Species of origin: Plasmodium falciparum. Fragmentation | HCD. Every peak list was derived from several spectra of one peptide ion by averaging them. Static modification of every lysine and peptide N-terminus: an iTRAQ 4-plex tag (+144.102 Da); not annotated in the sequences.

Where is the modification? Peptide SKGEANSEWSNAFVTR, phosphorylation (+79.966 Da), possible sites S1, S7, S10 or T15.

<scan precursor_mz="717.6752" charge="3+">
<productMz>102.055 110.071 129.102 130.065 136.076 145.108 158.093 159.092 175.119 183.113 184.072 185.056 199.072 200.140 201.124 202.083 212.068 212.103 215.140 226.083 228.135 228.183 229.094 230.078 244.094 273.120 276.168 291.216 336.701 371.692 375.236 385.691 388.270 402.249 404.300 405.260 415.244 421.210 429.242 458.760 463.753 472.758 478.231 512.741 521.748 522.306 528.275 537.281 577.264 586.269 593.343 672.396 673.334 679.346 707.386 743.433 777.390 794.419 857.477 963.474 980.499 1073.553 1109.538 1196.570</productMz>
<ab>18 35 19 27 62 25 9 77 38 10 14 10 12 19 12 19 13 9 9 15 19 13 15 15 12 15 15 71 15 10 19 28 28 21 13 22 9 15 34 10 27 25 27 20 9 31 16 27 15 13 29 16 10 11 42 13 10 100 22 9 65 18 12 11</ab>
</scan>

Site = S1; peptide = S(+79.97)KGEANSEWSNAFVTR. Fits S1, not S7: b4^2+ at 385.691, b5^2+ at 421.210 and b6^2+ at 478.231. Looking at b4^2+ at 385.691, y7 at 794.419 and y8 at 980.499, the match is with S1, not with S10. Agreement with y6 at 707.386, y7 at 794.419 and y8 at 980.499 is found for S1 but not for T15.

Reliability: 0.99
Assignments: 102.055 = imm(E), 145.108 = tag ion, 158.093 = y1-NH3, 159.092 = imm(W), 175.119 = y1, 183.113 = int. VT-H2O, 184.072 = int. NS-H2O, 201.124 = int. VT, 202.083 = int. NS, 273.120 = int. ANS, 276.168 = y2, 336.701 = b4-H3PO4^2+, 375.236 = y3, 385.691 = b4^2+, 421.210 = b5^2+, 429.242 = b6-H3PO4^2+, 472.758 = b7-H3PO4^2+, 478.231 = b6^2+, 512.741 = b7-H2O^2+, 521.748 = b7^2+, 522.306 = y4, 537.281 = b8-H3PO4^2+, 577.264 = b8-H2O^2+, 586.269 = b8^2+, 593.343 = y5, 672.396 = b4-H3PO4, 707.386 = y6, 743.433 = b5-H3PO4, 777.390 = y7-NH3, 794.419 = y7, 857.477 = b6-H3PO4, 963.474 = y8-NH3, 980.499 = y8, 1073.553 = b8-H3PO4, 1109.538 = y9, 1196.570 = y10